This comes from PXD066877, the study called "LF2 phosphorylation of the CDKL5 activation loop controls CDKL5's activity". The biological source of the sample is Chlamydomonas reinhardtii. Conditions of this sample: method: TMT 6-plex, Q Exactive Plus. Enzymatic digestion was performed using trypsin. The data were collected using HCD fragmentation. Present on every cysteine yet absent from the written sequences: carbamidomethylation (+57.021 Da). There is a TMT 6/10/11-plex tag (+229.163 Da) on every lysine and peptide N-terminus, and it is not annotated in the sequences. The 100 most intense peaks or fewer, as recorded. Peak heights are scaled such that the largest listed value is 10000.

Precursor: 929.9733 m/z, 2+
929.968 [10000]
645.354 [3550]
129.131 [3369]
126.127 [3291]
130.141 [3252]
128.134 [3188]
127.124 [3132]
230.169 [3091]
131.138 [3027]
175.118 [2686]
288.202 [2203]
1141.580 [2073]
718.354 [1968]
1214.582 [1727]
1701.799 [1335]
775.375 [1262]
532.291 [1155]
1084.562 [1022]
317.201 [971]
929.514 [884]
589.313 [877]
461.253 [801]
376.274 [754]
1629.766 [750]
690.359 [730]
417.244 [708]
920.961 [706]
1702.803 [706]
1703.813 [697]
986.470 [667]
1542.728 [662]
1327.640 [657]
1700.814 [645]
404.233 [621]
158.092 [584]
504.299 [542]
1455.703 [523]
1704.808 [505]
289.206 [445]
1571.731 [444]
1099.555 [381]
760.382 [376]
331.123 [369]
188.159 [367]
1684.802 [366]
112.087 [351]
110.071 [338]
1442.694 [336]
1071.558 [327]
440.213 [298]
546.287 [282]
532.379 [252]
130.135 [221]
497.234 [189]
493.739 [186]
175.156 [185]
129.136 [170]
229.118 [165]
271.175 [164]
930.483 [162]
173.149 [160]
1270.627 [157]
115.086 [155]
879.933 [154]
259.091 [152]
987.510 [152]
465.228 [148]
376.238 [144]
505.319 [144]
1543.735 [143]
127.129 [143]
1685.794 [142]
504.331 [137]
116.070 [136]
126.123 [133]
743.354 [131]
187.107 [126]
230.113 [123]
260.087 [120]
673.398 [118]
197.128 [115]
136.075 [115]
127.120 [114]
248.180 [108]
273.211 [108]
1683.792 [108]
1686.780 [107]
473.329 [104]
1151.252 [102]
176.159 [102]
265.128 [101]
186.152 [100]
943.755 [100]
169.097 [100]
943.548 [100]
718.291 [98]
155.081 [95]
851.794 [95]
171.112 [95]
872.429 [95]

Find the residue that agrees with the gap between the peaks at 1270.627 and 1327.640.
Delta = 57.013; match: glycine (G) (residue mass 57.021).

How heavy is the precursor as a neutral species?
Computed: 1857.932 Da. Method: (m/z − 1.00728) × 2.

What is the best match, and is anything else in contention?
SSGAGEGPGGLDVEELR (99%)

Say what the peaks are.
- 112.09: imm(R-NH3)
- 126.12: reporter ion
- 126.13: reporter ion
- 127.12: reporter ion
- 127.12: reporter ion
- 127.13: reporter ion
- 128.13: reporter ion
- 129.13: reporter ion
- 129.14: reporter ion
- 130.14: reporter ion
- 130.14: reporter ion
- 131.14: reporter ion
- 155.08: int GP
- 158.09: y1-NH3
- 171.11: int GL
- 175.12: y1
- 229.12: int LD
- 230.17: whole tag
- 259.09: int EE
- 271.18: y2-NH3
- 288.20: y2
- 289.21: y2 isotope
- 317.20: b1
- 376.24: a2
- 404.23: b2
- 417.24: y3
- 440.21: int PGGLD
- 461.25: b3
- 504.30: a4
- 532.29: b4
- 546.29: y4
- 589.31: b5
- 645.35: y5
- 690.36: a6
- 718.35: b6
- 743.35: y6-NH3
- 760.38: y6
- 775.38: b7
- 872.43: b8
- 920.96: prec-H2O^2
- 929.97: prec^2
- 986.47: b10
- 987.51: y9
- 1071.56: a11
- 1084.56: y10
- 1099.56: b11
- 1141.58: y11
- 1214.58: b12
- 1270.63: y12
- 1327.64: y13
- 1442.69: b14
- 1455.70: y15
- 1542.73: y16
- 1543.74: a15
- 1571.73: b15
- 1684.80: b16
- 1685.79: b16 isotope